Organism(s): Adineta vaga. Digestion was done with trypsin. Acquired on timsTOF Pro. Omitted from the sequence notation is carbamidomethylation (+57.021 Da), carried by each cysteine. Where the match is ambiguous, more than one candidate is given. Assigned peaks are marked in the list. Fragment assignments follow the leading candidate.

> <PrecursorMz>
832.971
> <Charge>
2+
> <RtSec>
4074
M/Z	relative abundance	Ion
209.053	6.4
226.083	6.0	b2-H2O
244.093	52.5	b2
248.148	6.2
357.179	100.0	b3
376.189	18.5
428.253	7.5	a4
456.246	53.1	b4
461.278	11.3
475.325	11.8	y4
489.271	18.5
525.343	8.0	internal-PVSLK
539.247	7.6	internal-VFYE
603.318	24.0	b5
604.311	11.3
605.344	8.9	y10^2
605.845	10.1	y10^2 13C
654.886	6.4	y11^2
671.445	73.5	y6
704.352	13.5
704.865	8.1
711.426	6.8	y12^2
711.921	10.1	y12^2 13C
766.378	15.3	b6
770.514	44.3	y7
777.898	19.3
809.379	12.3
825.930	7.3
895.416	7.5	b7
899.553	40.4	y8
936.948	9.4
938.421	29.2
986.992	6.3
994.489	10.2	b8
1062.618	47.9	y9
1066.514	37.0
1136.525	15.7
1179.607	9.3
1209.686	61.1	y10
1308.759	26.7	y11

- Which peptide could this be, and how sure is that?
  DQIVFYEVPVSLKK
Certainty: 99%
Other candidates: none in contention